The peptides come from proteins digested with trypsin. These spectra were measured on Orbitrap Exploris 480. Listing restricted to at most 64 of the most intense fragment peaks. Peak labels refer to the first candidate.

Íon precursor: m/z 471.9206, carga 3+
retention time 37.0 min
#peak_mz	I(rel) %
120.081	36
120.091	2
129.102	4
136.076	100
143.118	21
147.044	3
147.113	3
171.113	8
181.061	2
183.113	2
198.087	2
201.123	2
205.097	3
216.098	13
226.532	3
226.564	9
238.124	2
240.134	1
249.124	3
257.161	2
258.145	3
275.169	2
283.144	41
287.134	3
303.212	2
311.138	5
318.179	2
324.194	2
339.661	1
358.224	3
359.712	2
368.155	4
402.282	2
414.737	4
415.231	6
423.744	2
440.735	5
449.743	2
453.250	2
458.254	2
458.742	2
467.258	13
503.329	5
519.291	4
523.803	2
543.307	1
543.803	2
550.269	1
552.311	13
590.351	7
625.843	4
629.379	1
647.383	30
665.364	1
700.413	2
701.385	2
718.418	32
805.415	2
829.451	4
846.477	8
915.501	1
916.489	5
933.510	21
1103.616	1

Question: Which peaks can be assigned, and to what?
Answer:
| m/z | ion |
|---|---|
| 120.081 | immonium F |
| 129.102 | y1-H2O |
| 136.076 | immonium Y |
| 143.118 | internal GI-CO |
| 147.113 | y1 |
| 171.113 | internal GI |
| 183.113 | internal IS-H2O |
| 198.087 | internal SQ-H2O |
| 201.123 | internal IS |
| 205.097 | internal FG |
| 216.098 | internal SQ |
| 240.134 | internal GIS-H2O |
| 258.145 | internal GIS |
| 283.144 | a2 |
| 287.134 | internal SQA |
| 303.212 | y2 |
| 311.138 | b2 |
| 318.179 | internal FGI |
| 324.194 | y6 2+ |
| 359.712 | y7 2+ |
| 368.155 | b3 |
| 402.282 | y3 |
| 414.737 | y8-H2O 2+ |
| 415.231 | y8-NH3 2+ |
| 423.744 | y8 2+ |
| 458.254 | y9-H2O 2+ |
| 458.742 | y9-NH3 2+ |
| 467.258 | y9 2+ |
| 503.329 | y4 |
| 523.803 | y10 2+ |
| 543.307 | y11-H2O 2+ |
| 543.803 | y11-NH3 2+ |
| 550.269 | b5-H2O |
| 552.311 | y11 2+ |
| 625.843 | y12 2+ |
| 629.379 | y6-H2O |
| 647.383 | y6 |
| 700.413 | y7-H2O |
| 701.385 | y7-NH3 |
| 718.418 | y7 |
| 829.451 | y8-NH3 |
| 846.477 | y8 |
| 915.501 | y9-H2O |
| 916.489 | y9-NH3 |
| 933.510 | y9 |
| 1103.616 | y11 |

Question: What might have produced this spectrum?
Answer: YFGISQAGSTVRK - 0.99

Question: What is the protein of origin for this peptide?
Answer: Permease (Ferpe_0594, H9UB31), residues 7 to 19.

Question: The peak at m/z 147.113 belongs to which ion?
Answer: At m/z 147.113 the ion is y1, which denotes the last residue (K), charge 1+.

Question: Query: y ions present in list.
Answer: y1, y2, y3, y4, y6, y7, y8, y9, y10, y11 and y12.

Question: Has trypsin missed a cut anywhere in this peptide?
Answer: Yes, 1; the enzyme did not cut after R12.